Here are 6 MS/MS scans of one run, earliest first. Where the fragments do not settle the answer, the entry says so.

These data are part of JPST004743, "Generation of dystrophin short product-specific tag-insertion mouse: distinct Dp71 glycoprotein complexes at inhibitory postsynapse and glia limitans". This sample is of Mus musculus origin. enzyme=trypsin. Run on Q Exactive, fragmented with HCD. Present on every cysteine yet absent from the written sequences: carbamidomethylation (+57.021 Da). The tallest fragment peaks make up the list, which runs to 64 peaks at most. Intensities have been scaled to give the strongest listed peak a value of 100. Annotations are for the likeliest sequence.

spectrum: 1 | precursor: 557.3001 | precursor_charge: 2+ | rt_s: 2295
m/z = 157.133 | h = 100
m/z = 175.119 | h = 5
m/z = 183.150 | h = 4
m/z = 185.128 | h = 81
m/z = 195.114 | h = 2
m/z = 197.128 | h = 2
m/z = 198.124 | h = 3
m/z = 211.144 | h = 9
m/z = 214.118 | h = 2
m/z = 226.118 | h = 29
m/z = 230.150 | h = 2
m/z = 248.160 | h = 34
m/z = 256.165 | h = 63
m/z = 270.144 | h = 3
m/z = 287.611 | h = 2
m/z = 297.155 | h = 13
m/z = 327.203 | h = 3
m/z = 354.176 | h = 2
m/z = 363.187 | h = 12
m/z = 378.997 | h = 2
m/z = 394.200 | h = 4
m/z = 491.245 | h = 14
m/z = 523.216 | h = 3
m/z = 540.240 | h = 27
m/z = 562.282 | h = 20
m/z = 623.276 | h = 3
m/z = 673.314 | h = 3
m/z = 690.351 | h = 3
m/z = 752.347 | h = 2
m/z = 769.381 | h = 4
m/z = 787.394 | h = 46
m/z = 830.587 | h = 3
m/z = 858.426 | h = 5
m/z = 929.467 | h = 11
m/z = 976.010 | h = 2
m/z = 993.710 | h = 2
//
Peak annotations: 248.16 is y2; 363.19 is y3; 491.25 is y5; 562.28 is y6; 787.39 is y8; 394.20 is y8 2+; 858.43 is y9; 929.47 is y10; 185.13 is b2; 256.17 is b3; 327.20 is b4; 230.15 is y2-H2O; 673.31 is y7-NH3; 769.38 is y8-H2O; 157.13 is a2; 198.12 is internal PQ-CO; 226.12 is internal PQ; 297.16 is internal APQ; 354.18 is internal PQAG; 540.24 is internal PQAGAN(deam)
Peptide call: AIAAPQAGAN(deam)TK
Confidence: almost certain, 99%
Share of listed intensity explained: 90% | Source protein: Zinc finger C2HC domain-containing protein 1A (Zc2hc1a, Q8BJH1)

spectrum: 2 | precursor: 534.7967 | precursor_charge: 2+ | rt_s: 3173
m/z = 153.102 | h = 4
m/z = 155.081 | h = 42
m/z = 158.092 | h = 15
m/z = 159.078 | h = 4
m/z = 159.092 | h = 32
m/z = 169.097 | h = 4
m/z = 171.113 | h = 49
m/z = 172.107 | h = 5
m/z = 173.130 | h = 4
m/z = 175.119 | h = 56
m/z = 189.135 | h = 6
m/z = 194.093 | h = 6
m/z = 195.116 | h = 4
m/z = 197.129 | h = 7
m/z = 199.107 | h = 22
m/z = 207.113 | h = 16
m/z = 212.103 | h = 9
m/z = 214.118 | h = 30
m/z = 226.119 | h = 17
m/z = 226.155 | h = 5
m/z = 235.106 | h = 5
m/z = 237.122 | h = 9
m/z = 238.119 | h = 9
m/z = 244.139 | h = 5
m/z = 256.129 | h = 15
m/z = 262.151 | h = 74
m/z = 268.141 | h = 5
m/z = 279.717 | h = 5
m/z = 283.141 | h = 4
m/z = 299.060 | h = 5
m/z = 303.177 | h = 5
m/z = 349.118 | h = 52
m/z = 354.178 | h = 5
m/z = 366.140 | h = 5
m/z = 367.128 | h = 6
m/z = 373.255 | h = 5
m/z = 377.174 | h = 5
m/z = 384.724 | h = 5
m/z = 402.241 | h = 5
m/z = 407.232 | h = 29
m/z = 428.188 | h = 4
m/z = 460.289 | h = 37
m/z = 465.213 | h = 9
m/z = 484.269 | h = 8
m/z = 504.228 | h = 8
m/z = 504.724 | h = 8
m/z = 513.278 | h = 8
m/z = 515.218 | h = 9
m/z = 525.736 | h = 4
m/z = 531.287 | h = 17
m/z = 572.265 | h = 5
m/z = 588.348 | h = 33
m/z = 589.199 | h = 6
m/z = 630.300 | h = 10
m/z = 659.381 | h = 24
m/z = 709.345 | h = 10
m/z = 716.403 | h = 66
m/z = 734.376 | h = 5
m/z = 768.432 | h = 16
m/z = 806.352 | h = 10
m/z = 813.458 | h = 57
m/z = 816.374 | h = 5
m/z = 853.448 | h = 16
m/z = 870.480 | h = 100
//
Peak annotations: 189.14 is y1; 373.26 is y3; 460.29 is y4; 588.35 is y5; 659.38 is y6; 716.40 is y7; 813.46 is y8; 407.23 is y8 2+; 870.48 is y9; 484.27 is y10 2+; 199.11 is b2; 256.13 is b3; 172.11 is y1-NH3; 853.45 is y9-NH3; 238.12 is b3-H2O; 171.11 is a2; 155.08 is internal PG; 159.08 is internal SA; 212.10 is internal GPG; 226.12 is internal PGA; 283.14 is internal GPGA; 354.18 is internal PGAQ
Peptide call: TPGPGAQSALR(me)
Confidence: highly likely, 85%
Share of listed intensity explained: 53% | Source protein: Small ribosomal subunit protein uS11 (Rps14, P62264)

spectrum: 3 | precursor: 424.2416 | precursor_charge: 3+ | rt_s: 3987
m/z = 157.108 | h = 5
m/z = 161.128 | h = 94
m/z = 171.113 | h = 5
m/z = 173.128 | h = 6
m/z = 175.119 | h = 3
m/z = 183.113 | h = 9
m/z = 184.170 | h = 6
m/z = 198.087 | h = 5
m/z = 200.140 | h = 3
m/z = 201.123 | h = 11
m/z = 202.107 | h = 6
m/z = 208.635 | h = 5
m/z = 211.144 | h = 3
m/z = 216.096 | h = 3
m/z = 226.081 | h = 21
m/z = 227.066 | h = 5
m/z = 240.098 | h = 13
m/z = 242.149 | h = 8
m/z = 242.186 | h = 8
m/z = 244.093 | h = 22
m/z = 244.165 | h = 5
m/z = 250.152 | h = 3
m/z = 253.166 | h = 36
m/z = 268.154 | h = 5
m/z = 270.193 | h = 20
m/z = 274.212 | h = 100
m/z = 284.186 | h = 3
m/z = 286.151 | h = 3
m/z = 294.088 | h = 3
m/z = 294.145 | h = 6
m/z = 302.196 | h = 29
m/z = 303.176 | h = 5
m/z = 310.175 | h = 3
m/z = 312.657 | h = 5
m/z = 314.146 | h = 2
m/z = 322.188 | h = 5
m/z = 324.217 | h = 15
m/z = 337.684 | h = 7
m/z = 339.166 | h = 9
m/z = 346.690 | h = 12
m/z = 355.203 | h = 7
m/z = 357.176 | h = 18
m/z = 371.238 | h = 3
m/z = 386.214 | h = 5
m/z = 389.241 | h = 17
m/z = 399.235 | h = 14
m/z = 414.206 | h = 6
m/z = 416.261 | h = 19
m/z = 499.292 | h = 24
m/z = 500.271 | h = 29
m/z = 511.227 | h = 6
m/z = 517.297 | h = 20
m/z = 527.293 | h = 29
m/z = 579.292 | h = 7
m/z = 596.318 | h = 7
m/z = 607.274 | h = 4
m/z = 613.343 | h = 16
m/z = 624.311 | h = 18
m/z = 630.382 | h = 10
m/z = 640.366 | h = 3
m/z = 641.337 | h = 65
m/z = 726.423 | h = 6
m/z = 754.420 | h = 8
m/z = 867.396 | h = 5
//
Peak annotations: nothing assigned
Peptide call: unassigned

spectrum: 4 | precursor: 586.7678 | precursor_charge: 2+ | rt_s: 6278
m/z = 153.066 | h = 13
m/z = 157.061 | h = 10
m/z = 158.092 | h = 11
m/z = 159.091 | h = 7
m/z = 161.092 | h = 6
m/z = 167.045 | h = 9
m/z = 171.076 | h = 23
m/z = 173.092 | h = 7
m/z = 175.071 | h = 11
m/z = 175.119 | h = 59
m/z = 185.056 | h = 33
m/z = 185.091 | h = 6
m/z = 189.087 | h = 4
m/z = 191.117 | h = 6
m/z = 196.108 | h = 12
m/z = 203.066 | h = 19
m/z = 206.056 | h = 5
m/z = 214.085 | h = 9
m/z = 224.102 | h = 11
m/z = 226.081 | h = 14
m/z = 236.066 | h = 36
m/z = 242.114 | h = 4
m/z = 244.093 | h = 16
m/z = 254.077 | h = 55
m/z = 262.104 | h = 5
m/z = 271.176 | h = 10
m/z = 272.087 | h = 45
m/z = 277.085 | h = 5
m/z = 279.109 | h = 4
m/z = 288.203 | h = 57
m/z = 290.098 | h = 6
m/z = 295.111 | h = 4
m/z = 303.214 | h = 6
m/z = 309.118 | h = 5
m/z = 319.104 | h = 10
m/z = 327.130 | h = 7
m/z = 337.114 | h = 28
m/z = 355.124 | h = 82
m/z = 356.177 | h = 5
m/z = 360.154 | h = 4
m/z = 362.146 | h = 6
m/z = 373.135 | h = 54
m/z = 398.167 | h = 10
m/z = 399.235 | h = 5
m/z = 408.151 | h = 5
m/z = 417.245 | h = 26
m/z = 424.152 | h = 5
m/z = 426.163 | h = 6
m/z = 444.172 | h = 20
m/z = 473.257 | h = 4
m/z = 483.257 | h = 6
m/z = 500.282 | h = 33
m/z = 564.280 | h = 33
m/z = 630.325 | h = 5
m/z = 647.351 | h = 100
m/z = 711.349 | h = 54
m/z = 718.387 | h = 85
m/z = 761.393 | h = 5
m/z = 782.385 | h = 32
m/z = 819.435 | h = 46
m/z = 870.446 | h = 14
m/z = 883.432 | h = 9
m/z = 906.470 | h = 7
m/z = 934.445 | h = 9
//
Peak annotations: 175.12 is y1; 288.20 is y2; 417.25 is y3; 711.35 is y5; 356.18 is y5 2+; 782.39 is y6; 883.43 is y7; 203.07 is b2; 290.10 is b3; 158.09 is y1-NH3; 271.18 is y2-NH3; 399.24 is y3-H2O; 185.06 is b2-H2O; 272.09 is b3-H2O; 373.14 is b4-H2O; 444.17 is b5-H2O; 175.07 is a2; 262.10 is a3; 424.15 is internal YME
Peptide call: (fo)-SSSTAYMELR
Confidence: highly likely, 85%
Share of listed intensity explained: 37%

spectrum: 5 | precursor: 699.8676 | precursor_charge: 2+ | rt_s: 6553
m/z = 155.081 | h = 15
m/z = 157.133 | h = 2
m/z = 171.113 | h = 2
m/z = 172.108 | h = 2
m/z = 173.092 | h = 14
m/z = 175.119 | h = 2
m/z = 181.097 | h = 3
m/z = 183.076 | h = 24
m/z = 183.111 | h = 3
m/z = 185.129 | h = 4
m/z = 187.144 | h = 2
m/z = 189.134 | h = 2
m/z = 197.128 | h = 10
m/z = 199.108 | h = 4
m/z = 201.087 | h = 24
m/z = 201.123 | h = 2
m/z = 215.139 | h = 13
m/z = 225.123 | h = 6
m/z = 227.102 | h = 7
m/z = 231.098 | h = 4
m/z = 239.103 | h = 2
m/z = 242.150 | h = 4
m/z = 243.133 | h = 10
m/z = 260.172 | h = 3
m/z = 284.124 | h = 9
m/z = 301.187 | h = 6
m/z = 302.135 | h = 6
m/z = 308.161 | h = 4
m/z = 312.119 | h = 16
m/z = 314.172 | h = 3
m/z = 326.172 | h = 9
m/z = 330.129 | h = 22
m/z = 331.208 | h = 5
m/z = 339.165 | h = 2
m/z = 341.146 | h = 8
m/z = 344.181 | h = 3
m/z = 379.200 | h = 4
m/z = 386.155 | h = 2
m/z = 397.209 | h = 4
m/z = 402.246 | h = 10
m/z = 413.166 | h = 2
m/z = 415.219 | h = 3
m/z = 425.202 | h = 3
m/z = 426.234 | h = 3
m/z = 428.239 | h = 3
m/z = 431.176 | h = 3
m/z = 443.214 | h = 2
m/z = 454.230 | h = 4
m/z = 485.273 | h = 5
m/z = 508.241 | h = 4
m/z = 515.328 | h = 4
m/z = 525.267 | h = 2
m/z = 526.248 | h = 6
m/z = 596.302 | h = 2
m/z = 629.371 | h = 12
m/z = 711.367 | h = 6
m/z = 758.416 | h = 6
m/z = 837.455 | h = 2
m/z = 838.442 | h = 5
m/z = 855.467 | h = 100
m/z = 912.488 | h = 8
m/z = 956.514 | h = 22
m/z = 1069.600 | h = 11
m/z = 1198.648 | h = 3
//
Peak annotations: 189.13 is y1; 260.17 is y2; 331.21 is y3; 402.25 is y4; 515.33 is y5; 629.37 is y6; 758.42 is y7; 855.47 is y8; 428.24 is y8 2+; 956.51 is y9; 1069.60 is y10; 1198.65 is y11; 201.09 is b2; 330.13 is b3; 443.21 is b4; 172.11 is y1-NH3; 837.46 is y8-H2O; 838.44 is y8-NH3; 183.08 is b2-H2O; 312.12 is b3-H2O; 425.20 is b4-H2O; 526.25 is b5-H2O; 173.09 is a2; 302.14 is a3; 415.22 is a4; 157.13 is internal IA-CO; 171.11 is internal TP-CO; 181.10 is internal TP-H2O; 185.13 is internal IA; 187.14 is internal LT-CO; 197.13 is internal LT-H2O; 199.11 is internal TP; 215.14 is internal LT; 225.12 is internal EL-H2O; 227.10 is internal PE; 243.13 is internal EL; 314.17 is internal AEL; 326.17 is internal ELT-H2O; 341.15 is internal PEN; 344.18 is internal ELT; 454.23 is internal PENI; 525.27 is internal PENIA; 596.30 is internal PENIAA
Peptide call: EAELTPENIAAAR(me)
Confidence: highly likely, 90%
Share of listed intensity explained: 81% | Source protein: Microtubule-associated protein 1A (Map1a, Q9QYR6)

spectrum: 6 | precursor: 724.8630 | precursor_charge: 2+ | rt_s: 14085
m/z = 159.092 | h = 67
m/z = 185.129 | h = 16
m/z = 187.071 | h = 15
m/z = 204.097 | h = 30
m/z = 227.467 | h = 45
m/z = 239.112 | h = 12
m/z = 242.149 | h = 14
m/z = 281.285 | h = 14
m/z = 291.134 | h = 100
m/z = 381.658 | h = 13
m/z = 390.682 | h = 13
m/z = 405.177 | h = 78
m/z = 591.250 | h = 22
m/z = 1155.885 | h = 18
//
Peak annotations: 204.10 is y2; 291.13 is b2; 405.18 is b3; 591.25 is b4; 187.07 is y2-NH3; 185.13 is internal IA; 242.15 is internal IQ; 159.09 is W immonium
Peptide call: (fo)-YVNWIQQTIAAN
Confidence: about even, 40%